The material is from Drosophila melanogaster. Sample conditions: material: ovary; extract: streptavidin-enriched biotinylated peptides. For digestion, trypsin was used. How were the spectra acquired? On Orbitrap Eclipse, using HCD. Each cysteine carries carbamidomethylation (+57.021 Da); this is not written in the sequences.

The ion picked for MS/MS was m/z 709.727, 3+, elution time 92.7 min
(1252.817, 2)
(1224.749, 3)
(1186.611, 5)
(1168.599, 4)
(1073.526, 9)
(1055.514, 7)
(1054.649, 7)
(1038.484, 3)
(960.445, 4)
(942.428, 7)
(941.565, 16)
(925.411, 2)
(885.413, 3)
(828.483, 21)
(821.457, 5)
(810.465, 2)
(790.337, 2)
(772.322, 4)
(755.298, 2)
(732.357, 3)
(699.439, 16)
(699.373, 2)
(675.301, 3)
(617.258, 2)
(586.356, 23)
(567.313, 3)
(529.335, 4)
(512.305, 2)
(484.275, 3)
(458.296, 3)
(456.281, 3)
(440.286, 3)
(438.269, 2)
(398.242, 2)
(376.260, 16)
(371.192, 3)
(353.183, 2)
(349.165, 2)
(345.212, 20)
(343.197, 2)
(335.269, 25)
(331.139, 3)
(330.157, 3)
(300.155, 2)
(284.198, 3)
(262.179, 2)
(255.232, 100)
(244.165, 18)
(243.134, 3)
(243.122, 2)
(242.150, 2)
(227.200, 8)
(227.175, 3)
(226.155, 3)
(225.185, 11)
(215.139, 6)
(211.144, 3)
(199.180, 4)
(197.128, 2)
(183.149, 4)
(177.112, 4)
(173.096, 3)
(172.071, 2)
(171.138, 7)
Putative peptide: GNGFADLDIGLLIELGAITPK - secure
Modified residues: none
Elemental formula: C97H159N23O30
Calculated mass: 2126.1623 Da
Explained intensity: 49%
Backbone bonds with an ion: 13 of 20
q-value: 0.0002
Taxon: Drosophila melanogaster
Order taken from the database: G1-N2, G3-D8, P20-K21
Assignments: b2 = 172.07, internal-IT-18 = 197.13, internal-LL-28 = 199.18, internal-IT = 215.14, y2-18 = 226.16, internal-LL = 227.18, internal-LGA = 242.15, internal-IE = 243.13, y2 = 244.17, internal-IGL = 284.20, internal-ADL = 300.16, internal-GAIT = 343.20, y3 = 345.21, internal-ELGA = 371.19, y4-18 = 440.29, y4 = 458.30, y5-17 = 512.31, y5 = 529.34, y6 = 586.36, y7 = 699.44, b8-18 = 772.32, b8 = 790.34, y8-18 = 810.47, y8 = 828.48, b9-18 = 885.41, y9 = 941.57, b10-18 = 942.43, b10 = 960.45, y10 = 1054.65, b11-18 = 1055.51, b11 = 1073.53, b12-18 = 1168.60, b12 = 1186.61, y12 = 1224.75